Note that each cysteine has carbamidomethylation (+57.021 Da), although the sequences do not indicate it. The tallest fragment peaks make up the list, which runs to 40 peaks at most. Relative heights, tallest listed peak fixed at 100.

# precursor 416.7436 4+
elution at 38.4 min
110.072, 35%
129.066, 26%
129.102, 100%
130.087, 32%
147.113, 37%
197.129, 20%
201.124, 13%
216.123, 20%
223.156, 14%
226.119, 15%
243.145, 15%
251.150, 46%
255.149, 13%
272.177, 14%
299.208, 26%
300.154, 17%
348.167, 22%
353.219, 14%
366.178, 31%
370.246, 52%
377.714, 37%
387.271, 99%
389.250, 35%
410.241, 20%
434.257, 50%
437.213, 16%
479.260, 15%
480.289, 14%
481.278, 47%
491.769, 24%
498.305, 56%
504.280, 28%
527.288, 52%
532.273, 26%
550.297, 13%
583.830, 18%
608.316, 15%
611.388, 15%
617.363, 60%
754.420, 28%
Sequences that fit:
#1 KLGAQLADLHLDNKK | 0.99
Calculated monoisotopic mass: 1662.9417 Da
Error: +2.2 ppm
Explained intensity: 76%
Taxon: Homo sapiens
Measured neutral mass: 1662.945 Da
Residues the ladder does not order: K1-G3, N13-K14
Peak annotations: 147.11 is y1; 389.25 is y3; 504.28 is y4; 617.36 is y5; 754.42 is y6; 377.71 is y6²⁺; 434.26 is y7²⁺; 491.77 is y8²⁺; 527.29 is y9²⁺; 583.83 is y10²⁺; 299.21 is b3; 370.25 is b4; 498.31 is b5; 611.39 is b6; 129.10 is y1-H2O; 130.09 is y1-NH3; 353.22 is b4-NH3; 480.29 is b5-H2O; 481.28 is b5-NH3; 129.07 is int. GA; 223.16 is int. LH-CO; 243.15 is int. NK; 251.15 is int. LH; 300.15 is int. LAD; 366.18 is int. DLH; 437.21 is int. ADLH; 479.26 is int. DLHL; 110.07 is Imm-H

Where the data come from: This one is from Homo sapiens. The technique used to fragment the peptides was HCD.